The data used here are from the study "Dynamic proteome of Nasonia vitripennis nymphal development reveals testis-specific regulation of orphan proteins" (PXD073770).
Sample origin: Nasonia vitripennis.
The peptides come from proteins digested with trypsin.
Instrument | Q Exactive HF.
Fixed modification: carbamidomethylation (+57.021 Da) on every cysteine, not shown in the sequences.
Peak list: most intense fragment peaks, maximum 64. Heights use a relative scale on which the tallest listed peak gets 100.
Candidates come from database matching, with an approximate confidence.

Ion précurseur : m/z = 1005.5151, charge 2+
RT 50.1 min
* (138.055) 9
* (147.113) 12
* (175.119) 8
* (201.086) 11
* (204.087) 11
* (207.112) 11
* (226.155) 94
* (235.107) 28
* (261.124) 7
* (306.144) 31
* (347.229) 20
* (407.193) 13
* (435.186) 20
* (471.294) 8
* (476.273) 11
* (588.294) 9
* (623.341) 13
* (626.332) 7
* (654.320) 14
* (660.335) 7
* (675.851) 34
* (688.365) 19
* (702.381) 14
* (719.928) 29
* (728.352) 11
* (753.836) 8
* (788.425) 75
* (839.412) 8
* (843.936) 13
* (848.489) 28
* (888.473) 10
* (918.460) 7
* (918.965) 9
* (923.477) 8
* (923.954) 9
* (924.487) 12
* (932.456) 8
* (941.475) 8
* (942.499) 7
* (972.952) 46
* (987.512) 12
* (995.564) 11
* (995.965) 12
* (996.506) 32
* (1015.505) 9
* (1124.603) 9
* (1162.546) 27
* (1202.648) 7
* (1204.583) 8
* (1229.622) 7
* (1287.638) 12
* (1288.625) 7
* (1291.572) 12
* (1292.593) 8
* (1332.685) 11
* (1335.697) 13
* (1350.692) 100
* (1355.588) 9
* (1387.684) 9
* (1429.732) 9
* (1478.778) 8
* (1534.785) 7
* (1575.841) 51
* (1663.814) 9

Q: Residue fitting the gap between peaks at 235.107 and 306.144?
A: Taking the difference yields 71.037, in agreement with alanine (A), residue mass 71.037.

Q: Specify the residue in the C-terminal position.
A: K, that is, lysine.

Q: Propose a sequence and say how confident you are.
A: YAAEPKPEEFPKFESLK [99%]

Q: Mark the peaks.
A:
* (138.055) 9 [?]
* (147.113) 12 [y1]
* (175.119) 8 [?]
* (201.086) 11 [int AE]
* (204.087) 11 [?]
* (207.112) 11 [a2]
* (226.155) 94 [int PK]
* (235.107) 28 [b2]
* (261.124) 7 [?]
* (306.144) 31 [b3]
* (347.229) 20 [y3]
* (407.193) 13 [a4]
* (435.186) 20 [b4]
* (471.294) 8 [?]
* (476.273) 11 [y4]
* (588.294) 9 [?]
* (623.341) 13 [y5]
* (626.332) 7 [?]
* (654.320) 14 [?]
* (660.335) 7 [b6]
* (675.851) 34 [y11²⁺]
* (688.365) 19 [?]
* (702.381) 14 [int PKFESL]
* (719.928) 29 [?]
* (728.352) 11 [?]
* (753.836) 8 [?]
* (788.425) 75 [y13²⁺]
* (839.412) 8 [?]
* (843.936) 13 [y14-H2O²⁺]
* (848.489) 28 [y7]
* (888.473) 10 [y15²⁺]
* (918.460) 7 [?]
* (918.965) 9 [?]
* (923.477) 8 [?]
* (923.954) 9 [b16-NH3²⁺]
* (924.487) 12 [?]
* (932.456) 8 [b16²⁺]
* (941.475) 8 [?]
* (942.499) 7 [?]
* (972.952) 46 [?]
* (987.512) 12 [?]
* (995.564) 11 [y8]
* (995.965) 12 [?]
* (996.506) 32 [precursor-H2O²⁺]
* (1015.505) 9 [?]
* (1124.603) 9 [y9]
* (1162.546) 27 [b10]
* (1202.648) 7 [?]
* (1204.583) 8 [?]
* (1229.622) 7 [?]
* (1287.638) 12 [?]
* (1288.625) 7 [?]
* (1291.572) 12 [?]
* (1292.593) 8 [?]
* (1332.685) 11 [y11-H2O]
* (1335.697) 13 [?]
* (1350.692) 100 [y11]
* (1355.588) 9 [?]
* (1387.684) 9 [b12]
* (1429.732) 9 [?]
* (1478.778) 8 [y12]
* (1534.785) 7 [?]
* (1575.841) 51 [y13]
* (1663.814) 9 [b14]

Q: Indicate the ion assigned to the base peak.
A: m/z 1350.692, ion y11, the last 11 residues (PEEFPKFESLK), charge 1+.